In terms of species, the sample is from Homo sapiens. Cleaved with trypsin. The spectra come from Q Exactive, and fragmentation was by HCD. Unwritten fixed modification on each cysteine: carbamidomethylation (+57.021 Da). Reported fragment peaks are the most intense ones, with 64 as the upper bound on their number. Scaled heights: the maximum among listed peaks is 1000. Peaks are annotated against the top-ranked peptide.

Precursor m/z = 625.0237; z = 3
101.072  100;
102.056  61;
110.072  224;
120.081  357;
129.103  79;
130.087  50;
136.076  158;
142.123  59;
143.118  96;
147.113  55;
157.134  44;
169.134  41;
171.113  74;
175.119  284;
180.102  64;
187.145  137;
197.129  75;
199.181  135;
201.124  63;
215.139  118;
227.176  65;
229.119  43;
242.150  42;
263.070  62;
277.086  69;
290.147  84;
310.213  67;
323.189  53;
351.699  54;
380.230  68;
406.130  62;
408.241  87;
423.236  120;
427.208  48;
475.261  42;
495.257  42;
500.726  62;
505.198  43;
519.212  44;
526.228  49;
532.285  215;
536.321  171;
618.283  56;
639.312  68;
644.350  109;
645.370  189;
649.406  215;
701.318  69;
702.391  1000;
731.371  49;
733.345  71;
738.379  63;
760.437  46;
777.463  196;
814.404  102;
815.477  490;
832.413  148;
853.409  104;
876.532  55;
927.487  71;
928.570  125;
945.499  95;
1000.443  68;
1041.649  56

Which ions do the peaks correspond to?
702.39: y5, 815.48: y6, 175.12: y1, 532.29: y3, 645.37: y4, 832.41: b7, 187.15: a2, 199.18: int LL-CO, 215.14: b2, 814.40: b7-H2O, 143.12: int LG-CO, 945.50: b8, 408.24: y6++, 290.15: y2, 197.13: b2-H2O, 171.11: int LG, 927.49: b8-H2O, 733.35: b6, 277.09: int M[+15.9949]E, 310.21: b3-H2O, 227.18: int LL, 201.12: int EV-CO, 406.13: int M[+15.9949]EE, 102.06: imm E, 1041.65: y8, 351.70: y5++, 323.19: y4++, 519.21: int LM[+15.9949]EE, 229.12: int EV, 505.20: int M[+15.9949]EEV, 475.26: b4

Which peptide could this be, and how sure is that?
  LTLM[+15.9949]EEVLLLGLK[+114.0429]DR, secure
Another precursor seems to contribute: SAEHTLVDM[+15.9949]VQLLFTR, 3+, precursor 625.99. Ions: 423.24: y3, 526.23: b5, 536.32: y4, 639.31: b6, 649.41: y5, 738.38: b7, 777.46: y6, 853.41: b8, 876.53: y7, 1000.44: b9